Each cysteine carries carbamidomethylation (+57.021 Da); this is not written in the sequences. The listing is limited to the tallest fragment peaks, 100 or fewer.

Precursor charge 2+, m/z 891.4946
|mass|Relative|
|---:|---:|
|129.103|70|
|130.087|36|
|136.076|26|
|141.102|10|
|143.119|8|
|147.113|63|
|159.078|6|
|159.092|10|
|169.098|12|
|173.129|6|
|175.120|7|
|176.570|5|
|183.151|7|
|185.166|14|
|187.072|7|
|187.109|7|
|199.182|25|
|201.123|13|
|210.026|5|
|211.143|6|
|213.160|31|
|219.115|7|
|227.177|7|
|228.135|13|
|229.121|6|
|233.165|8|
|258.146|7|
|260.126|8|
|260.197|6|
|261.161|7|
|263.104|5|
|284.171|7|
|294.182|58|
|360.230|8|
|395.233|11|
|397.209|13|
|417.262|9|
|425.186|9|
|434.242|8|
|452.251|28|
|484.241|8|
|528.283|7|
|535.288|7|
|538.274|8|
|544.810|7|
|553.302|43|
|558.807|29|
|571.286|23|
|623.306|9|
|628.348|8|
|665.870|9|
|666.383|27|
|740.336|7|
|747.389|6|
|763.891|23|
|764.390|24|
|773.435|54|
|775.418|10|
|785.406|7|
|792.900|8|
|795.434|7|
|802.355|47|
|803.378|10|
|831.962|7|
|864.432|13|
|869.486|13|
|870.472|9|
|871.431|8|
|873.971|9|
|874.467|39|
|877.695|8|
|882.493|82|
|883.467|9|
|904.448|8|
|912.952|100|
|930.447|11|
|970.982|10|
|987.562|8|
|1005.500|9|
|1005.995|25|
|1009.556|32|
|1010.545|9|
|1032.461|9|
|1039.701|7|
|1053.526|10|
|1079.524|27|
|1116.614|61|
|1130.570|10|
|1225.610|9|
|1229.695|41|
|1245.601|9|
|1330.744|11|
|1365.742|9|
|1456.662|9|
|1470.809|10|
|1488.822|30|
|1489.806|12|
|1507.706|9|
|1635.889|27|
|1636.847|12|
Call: FLRIQDTIEITGTFK (0.99)
Theoretical neutral mass: 1780.9723 Da | Precursor mass error: +1.3 ppm | Source protein: Long-chain fatty acid transport protein 2 (Slc27a2, O35488) | Protein positions: 558-572 | Protein's organism: Mus musculus | Neutral mass: 1780.975 Da
Peak assignments:
precursor-H2O^2+ 882.493
y1-H2O 129.103
y1 147.113
b9 1116.614
y2 294.182
b6 773.435
y5 553.302
b10 1229.695
b7 874.467
y1-NH3 130.087
y9 1009.556
b13 1488.822
b9^2+ 558.807
y4 452.251
y6 666.383
b14 1635.889
y3 395.233
b11 1330.744
b13-H2O 1470.809
y12 1365.742
b3 417.262
b11^2+ 665.870
y4-H2O 434.242
b8 987.562
a2 233.165
internal TGT 260.126
y5-H2O 535.288
y7 795.434
b2 261.161
internal TG 159.078

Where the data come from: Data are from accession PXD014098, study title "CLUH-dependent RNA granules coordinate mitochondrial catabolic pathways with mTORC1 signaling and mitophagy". In terms of species, the sample is from Mus musculus. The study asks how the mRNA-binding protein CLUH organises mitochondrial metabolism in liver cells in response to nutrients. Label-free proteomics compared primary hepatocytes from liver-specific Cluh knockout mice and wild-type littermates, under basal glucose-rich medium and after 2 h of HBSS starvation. Experimental condition: material: primary hepatocytes; genotype: liver-specific Cluh knockout. Digestion of the proteins employed trypsin. Acquisition: HCD on Q Exactive.